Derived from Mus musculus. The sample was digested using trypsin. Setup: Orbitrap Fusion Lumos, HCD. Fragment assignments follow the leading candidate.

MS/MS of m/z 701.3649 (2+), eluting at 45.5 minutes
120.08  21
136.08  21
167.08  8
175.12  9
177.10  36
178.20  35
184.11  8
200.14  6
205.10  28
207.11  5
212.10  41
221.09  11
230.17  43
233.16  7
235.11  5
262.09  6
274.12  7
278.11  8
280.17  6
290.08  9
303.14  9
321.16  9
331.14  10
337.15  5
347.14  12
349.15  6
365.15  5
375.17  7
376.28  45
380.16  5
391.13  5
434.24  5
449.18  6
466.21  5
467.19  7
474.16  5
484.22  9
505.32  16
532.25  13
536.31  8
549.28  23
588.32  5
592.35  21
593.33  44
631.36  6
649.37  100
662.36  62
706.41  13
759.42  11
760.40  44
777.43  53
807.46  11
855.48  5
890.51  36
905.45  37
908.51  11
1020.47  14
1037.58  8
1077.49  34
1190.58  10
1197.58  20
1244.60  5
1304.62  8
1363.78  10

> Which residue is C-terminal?
Lysine, K.

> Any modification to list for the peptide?
Yes, specifically a TMT 6/10/11-plex tag on K11.

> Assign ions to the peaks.
376.28 [y1] | 505.32 [y2] | 592.35 [y3] | 649.37 [y4] | 777.43 [y5] | 890.51 [y6] | 1037.58 [y7] | 221.09 [b2] | 278.11 [b3] | 365.15 [b4] | 631.36 [y4-H2O] | 759.42 [y5-H2O] | 760.40 [y5-NH3] | 347.14 [b4-H2O] | 337.15 [a4] | 349.15 [int. GGSF] | 120.08 [imm F] | 136.08 [imm Y] | 230.17 [tag ion]

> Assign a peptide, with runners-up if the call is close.
YGGSFLQGSEK(tmt)
Confidence: high
Not ruled out: n/a

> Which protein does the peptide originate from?
Complement component C6 (C6, E9Q6D8), residues 429 to 439.

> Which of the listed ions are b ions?
b2, b3 and b4.

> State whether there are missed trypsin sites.
None were missed.